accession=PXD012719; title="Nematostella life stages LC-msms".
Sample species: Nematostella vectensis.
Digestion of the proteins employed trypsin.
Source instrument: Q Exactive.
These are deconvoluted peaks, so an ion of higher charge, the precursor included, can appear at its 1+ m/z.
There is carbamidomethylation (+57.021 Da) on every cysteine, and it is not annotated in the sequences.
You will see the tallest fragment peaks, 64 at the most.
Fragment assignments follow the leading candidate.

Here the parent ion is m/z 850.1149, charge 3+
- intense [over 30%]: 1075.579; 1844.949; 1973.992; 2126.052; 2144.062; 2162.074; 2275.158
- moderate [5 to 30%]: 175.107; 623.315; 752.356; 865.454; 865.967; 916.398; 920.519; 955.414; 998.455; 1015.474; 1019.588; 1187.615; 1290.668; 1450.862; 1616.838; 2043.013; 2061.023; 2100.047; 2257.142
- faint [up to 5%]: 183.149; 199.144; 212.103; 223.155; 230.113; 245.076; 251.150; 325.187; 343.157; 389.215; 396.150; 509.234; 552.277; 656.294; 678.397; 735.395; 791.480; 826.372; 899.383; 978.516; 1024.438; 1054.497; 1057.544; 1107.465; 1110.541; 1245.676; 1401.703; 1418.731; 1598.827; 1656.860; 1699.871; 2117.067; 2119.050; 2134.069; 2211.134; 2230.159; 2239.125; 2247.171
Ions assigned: 2144.062 b(20)-H2O, 1973.992 b(18), 1844.949 b(17), 2162.074 b(20), 2275.158 b(21), 2043.013 b(19)-H2O, 2257.142 b(21)-H2O, 1019.588 b(10), 920.519 b(9), 2061.023 b(19), 1187.615 b(22)++, 1616.838 b(15), 175.107 y(2), 2247.171 a(21), 1598.827 b(15)-H2O, 791.480 b(8), 199.144 VV internal, 678.397 b(7), 2134.069 a(20), 735.395 b(14)++, 325.187 PLN internal, 245.076 DE internal, 1245.676 b(12)
Sequences that fit:
1. KGPAPLNLEVPEHSFLDESTLVVG | 99%
Mods: none | Theoretical neutral mass: 2547.3221 Da | Explained intensity: 59% | Backbone bonds with an ion: 13 of 23 | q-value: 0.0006 | From protein: Cytochrome b-c1 complex subunit Rieske, mitochondrial (NEMVEDRAFT_v1g212662, A7SI73) | Residues: 237-260 | Measured neutral mass: 2547.323 Da | Stretches of unproven order: K1-N7, P11-E12, H13-S14, L16-D17, V23-G24